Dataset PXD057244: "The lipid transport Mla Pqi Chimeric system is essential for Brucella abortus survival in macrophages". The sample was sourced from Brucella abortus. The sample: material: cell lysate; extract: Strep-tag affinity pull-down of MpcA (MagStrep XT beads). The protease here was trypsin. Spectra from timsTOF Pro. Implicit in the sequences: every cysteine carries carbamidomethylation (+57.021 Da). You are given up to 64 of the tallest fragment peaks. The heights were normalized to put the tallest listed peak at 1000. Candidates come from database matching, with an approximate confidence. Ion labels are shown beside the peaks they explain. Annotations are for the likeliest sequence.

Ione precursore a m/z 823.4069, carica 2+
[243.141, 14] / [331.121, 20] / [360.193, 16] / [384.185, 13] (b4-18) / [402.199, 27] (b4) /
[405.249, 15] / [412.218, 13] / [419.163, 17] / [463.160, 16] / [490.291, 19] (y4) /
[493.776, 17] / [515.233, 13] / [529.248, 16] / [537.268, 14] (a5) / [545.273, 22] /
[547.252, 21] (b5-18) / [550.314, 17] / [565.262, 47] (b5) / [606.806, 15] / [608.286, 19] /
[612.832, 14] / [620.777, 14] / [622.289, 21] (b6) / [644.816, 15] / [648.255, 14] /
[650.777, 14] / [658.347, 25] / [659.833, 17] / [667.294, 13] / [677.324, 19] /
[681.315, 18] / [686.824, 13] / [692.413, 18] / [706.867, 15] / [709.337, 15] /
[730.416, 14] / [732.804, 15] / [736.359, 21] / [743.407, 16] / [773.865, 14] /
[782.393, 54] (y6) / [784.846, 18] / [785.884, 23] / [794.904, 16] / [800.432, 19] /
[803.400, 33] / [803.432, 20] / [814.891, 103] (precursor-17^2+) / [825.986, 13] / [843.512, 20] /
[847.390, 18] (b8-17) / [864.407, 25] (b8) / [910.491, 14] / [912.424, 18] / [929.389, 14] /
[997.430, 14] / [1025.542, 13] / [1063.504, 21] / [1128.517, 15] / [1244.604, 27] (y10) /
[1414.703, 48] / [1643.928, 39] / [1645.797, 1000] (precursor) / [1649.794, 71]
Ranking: {"EGSKYGIEEYLETK": 0.90}
Calculated monoisotopic mass: 1644.7883 Da
Precursor error: +6.7 ppm
Bonds covered: 5 of 13
Source protein: GabD, succinate-semialdehyde dehydrogenase (gabD, Q57BN6)
Order taken from the database: E1-K4, I7-E8, E9-Y10, L11-K14